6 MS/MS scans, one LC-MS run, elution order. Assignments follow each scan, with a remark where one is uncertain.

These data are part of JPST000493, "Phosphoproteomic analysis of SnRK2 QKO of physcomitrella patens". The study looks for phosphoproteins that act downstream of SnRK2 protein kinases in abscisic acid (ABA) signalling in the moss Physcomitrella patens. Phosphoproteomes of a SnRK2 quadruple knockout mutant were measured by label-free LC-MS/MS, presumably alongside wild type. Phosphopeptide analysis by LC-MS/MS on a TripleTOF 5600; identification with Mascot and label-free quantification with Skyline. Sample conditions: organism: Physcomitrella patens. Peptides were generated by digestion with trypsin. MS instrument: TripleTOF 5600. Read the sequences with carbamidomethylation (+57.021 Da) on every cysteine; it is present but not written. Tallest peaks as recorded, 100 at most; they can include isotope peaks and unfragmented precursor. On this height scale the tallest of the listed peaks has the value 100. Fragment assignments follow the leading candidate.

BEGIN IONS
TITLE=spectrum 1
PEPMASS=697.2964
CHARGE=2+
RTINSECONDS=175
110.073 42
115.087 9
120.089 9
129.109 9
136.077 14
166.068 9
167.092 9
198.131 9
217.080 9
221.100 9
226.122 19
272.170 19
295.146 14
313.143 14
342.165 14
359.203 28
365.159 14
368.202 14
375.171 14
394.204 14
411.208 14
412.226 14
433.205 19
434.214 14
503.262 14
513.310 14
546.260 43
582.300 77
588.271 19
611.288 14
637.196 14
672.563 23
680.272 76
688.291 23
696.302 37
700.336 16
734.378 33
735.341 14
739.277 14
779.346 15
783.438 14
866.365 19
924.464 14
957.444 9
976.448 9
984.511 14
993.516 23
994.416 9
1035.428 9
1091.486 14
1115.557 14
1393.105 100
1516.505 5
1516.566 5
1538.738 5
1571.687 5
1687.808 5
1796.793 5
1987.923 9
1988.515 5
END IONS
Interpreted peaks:
- y3, 359.203
- y6-H3PO4, 582.300
- y6, 680.272
- parent-H2O^2, 688.291
- y7, 779.346
- y8, 866.365
- y11-H3PO4, 993.516
- y10, 994.416
- y11, 1091.486
Plausible peptides:
1. [Acetyl]-MEPAGSVPGS[Phospho]PSR (98%)
PTMs: acetylation on the N-terminus and phosphorylation on S10 | Molecular formula: C54H89N16O23PS | Bonds covered: 6 of 12 | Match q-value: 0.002

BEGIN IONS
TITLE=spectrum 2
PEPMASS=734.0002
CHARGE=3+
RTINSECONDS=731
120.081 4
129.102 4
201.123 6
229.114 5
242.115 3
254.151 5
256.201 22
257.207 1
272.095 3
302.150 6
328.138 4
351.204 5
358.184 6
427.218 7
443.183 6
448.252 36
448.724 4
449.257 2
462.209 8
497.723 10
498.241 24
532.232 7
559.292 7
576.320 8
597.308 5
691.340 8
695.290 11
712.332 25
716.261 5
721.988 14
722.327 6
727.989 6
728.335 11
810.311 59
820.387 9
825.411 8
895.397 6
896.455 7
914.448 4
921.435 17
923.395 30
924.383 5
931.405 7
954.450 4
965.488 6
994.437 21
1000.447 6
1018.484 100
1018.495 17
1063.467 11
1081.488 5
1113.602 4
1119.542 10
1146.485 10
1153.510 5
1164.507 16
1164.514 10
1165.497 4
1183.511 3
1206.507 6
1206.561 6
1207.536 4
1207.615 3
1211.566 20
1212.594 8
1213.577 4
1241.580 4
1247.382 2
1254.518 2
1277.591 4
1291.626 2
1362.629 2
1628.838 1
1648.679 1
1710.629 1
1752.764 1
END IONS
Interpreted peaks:
- immonium F, 120.081
- y1-H2O, 129.102
- PGF internal, 302.150
- y3, 351.204
- b3, 358.184
- y4, 448.252
- y4 13C, 449.257
- b8^2, 462.209
- b9^2, 497.723
- b5-H3PO4, 498.241
- b10-H2O^2, 532.232
- y5-NH3, 559.292
- y5, 576.320
- b6-H3PO4, 597.308
- y6, 691.340
- b6, 695.290
- b7-H3PO4, 712.332
- parent-H2O^3, 727.989
- parent-NH3^3, 728.335
- b7, 810.311
- y7, 820.387
- b8-H3PO4, 825.411
- b9-H3PO4, 896.455
- y8, 921.435
- b8, 923.395
- b9, 994.437
- y9, 1018.484
- b10-H2O, 1063.467
- b10, 1081.488
- y10, 1119.542
- b11-H2O, 1164.507
- y11, 1206.561
- y12, 1277.591
- b13-H2O, 1362.629
- b16, 1752.764
Plausible peptides:
1. RSNS[Phospho]AVDIASTPTEDQPGFK (95%)
2. RS[Phospho]NSAVDIASTPTEDQPGFK (5%)
Too few site-determining ions to place the modification firmly.
PTMs: phosphorylation on S4 | Molecular formula: C89H143N26O37P | Bonds covered: 13 of 19 | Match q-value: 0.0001

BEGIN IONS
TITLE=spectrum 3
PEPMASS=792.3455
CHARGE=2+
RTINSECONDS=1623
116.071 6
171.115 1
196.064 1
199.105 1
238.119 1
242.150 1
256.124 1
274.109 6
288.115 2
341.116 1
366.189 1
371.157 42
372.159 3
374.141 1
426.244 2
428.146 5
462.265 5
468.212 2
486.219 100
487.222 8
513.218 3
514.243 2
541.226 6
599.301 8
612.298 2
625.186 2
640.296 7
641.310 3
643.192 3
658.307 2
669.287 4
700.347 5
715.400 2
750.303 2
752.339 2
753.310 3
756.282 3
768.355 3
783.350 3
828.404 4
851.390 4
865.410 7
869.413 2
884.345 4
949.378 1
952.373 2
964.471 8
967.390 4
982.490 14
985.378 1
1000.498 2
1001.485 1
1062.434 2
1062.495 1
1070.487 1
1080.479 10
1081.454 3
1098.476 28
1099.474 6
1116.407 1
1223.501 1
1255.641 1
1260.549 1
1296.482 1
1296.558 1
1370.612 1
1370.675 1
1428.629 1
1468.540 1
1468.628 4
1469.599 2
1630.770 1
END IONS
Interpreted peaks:
- y1, 116.071
- PT internal, 199.105
- LQ internal, 242.150
- b3-H3PO4, 256.124
- y3, 288.115
- y4-H2O, 371.157
- y4-H2O 13C, 372.159
- y5-H2O, 468.212
- y5, 486.219
- y5 13C, 487.222
- y6, 599.301
- b6-H2O, 625.186
- b6, 643.192
- b7-H3PO4, 658.307
- y7, 700.347
- b7, 756.282
- parent-H2O^2, 783.350
- y8, 828.404
- b8, 884.345
- b9-H2O, 967.390
- b9, 985.378
- b10-H3PO4, 1000.498
- b10-H2O, 1080.479
- b10-NH3, 1081.454
- b10, 1098.476
- b10 13C, 1099.474
- b12, 1296.558
- b14-H3PO4, 1370.612
- b14, 1468.628
Plausible peptides:
1. VSS[Phospho]SSDLQTIPTGDP (30%)
2. VSSS[Phospho]SDLQTIPTGDP (25%)
3. VS[Phospho]SSSDLQTIPTGDP (25%)
4. VSSSS[Phospho]DLQTIPTGDP (15%)
Too few site-determining ions to place the modification firmly.

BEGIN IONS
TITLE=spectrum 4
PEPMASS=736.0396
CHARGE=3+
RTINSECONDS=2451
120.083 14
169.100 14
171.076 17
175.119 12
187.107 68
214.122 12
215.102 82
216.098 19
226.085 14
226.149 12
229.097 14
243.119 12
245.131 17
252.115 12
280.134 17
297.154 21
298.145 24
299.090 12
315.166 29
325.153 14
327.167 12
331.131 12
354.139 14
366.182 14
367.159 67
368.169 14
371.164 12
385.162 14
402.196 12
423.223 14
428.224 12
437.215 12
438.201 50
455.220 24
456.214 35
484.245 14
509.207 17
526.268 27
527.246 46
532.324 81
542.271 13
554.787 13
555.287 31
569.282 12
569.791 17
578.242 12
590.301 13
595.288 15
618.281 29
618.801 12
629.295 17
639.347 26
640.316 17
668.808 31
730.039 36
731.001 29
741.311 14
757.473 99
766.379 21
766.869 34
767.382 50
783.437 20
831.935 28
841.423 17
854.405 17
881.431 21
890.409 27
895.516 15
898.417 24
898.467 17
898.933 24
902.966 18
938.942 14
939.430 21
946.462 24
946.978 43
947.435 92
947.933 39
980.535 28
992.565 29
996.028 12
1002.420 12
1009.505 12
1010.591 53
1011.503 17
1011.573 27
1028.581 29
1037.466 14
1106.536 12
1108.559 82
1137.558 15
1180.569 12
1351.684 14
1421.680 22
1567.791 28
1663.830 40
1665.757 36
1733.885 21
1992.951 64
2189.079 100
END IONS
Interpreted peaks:
- immonium F, 120.083
- y1, 175.119
- b2, 216.098
- b3-H2O, 297.154
- b3-NH3, 298.145
- b3, 315.166
- b4, 402.196
- b5-H2O, 455.220
- b5-NH3, 456.214
- b6-H2O, 526.268
- b6-NH3, 527.246
- y4, 532.324
- y9^2, 554.787
- y10^2, 590.301
- b7-H2O, 639.347
- parent-H2O^3, 730.039
- y6, 757.473
- y13-H2O^2, 766.379
- y13-NH3^2, 766.869
- y14^2, 831.935
- b9-H2O, 881.431
- y16^2, 902.966
- y17^2, 946.462
- y18^2, 996.028
- b10-H2O, 1009.505
- y9-H3PO4, 1010.591
- y8, 1011.503
- y9, 1108.559
- b14-H3PO4, 1351.684
- y12, 1421.680
- y15, 1733.885
Plausible peptides:
1. QSVSAALQNQAPSS[Phospho]PKPFLR (90%)
2. QSVSAALQNQAPS[Phospho]SPKPFLR (10%)
Too few site-determining ions to place the modification firmly.
PTMs: phosphorylation on S14 | Molecular formula: C93H153N28O32P | Bonds covered: 12 of 19

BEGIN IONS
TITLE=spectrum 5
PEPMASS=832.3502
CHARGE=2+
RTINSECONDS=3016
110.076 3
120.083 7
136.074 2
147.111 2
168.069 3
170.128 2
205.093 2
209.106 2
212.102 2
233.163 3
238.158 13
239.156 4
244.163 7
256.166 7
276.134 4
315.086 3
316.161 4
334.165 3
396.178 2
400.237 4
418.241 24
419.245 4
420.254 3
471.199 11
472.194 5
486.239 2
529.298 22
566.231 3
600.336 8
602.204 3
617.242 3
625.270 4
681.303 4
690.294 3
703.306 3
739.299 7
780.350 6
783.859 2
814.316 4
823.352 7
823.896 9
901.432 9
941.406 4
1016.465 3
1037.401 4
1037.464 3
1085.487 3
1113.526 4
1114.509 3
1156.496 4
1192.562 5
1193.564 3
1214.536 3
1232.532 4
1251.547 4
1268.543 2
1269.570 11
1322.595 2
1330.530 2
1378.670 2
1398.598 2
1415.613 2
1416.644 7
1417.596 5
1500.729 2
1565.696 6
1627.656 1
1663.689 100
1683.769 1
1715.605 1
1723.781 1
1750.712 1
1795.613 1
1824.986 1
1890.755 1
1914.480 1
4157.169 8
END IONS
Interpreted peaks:
- immonium F, 120.083
- y1, 147.111
- y2, 244.163
- b3-H2O, 316.161
- y5, 529.298
- y6, 600.336
- y13^2, 739.299
- parent-H2O^2, 823.352
- y9, 901.432
- y10, 1016.465
- b10-H3PO4, 1037.401
- y11-H3PO4, 1085.487
- y12-H3PO4, 1232.532
- y12, 1330.530
- parent, 1663.689
Plausible peptides:
1. VSFFS[Phospho]DGDEAPSTPK (99%)
PTMs: phosphorylation on S5 | Molecular formula: C70H103N16O29P | Bonds covered: 8 of 14 | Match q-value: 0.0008

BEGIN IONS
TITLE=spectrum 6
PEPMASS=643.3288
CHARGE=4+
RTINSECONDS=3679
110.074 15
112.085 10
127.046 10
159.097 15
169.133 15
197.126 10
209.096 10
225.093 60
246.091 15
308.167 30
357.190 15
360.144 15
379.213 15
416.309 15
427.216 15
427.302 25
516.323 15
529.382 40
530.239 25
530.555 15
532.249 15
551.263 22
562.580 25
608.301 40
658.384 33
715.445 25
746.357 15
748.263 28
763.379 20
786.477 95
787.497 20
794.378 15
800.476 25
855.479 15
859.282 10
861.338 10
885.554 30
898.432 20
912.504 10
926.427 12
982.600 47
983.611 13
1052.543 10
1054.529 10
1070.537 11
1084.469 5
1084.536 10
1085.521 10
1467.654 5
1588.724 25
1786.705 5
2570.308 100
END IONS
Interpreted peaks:
- immonium R-NH3, 112.085
- b2, 225.093
- y4, 529.382
- b15^3, 530.239
- b16^3, 562.580
- y6, 715.445
- b7, 748.263
- b8-H3PO4, 763.379
- y7, 786.477
- b16-H3PO4^2, 794.378
- y16^2, 855.479
- b8, 861.338
- y8, 885.554
- y9, 982.600
- y9 13C, 983.611
- b11-H3PO4, 1070.537
Plausible peptides:
1. SHS[Phospho]IAGDLHGIHAPDPVAADILRK (80%)
2. S[Phospho]HSIAGDLHGIHAPDPVAADILRK (10%)
Too few site-determining ions to place the modification firmly.